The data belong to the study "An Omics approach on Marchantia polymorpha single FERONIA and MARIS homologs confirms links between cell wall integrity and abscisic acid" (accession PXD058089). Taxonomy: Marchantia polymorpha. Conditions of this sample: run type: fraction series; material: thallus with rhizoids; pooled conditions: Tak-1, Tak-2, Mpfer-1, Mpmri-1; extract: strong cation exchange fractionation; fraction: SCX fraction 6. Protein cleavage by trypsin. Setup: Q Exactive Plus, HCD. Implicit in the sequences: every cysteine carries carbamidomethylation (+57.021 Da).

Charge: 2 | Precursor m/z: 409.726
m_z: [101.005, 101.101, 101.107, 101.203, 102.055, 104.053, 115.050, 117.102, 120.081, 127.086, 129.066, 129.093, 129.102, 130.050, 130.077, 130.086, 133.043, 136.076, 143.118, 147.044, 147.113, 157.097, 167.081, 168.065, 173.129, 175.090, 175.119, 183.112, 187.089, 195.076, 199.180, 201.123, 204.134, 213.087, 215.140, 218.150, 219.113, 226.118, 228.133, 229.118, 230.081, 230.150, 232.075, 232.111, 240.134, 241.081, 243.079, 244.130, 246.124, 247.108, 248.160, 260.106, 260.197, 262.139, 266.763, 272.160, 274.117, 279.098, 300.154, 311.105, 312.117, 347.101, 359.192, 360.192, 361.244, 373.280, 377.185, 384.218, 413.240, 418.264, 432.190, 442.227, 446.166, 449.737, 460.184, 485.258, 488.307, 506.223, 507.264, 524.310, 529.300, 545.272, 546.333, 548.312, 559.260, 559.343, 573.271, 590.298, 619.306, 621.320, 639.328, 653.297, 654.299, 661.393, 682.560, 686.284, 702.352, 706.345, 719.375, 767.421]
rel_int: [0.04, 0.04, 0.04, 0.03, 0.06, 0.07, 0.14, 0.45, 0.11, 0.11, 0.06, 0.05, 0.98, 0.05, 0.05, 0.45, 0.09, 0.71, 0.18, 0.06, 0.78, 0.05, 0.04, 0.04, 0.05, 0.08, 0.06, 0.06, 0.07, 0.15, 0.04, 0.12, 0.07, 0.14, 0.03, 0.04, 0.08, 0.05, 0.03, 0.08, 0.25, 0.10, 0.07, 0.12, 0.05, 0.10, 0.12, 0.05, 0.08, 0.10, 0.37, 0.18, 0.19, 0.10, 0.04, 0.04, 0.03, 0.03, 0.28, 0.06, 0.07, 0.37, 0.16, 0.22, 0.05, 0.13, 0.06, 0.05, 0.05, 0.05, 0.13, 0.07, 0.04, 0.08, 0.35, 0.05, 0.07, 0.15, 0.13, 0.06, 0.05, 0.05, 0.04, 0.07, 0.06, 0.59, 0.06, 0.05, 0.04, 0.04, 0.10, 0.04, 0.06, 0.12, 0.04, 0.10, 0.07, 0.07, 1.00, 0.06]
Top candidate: VCADLIK
Conf.: firm
Other possibilities: none
Calculated monoisotopic mass: 817.4368 Da | Bonds covered: 6 of 6 | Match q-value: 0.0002 | Precursor neutral mass: 817.437 Da
Peak assignments: 147.113 y1, 260.197 y2, 373.280 y3, 488.307 y4, 559.343 y5, 719.375 y6, 360.192 y6²⁺, 260.106 b2, 446.166 b4, 129.102 y1-H2O, 130.086 y1-NH3, 702.352 y6-NH3, 232.111 a2, 300.154 int(ADL), 347.101 int(CAD), 413.240 int(ADLI), 460.184 int(CADL), 101.107 imm(K), 133.043 imm(C(cam))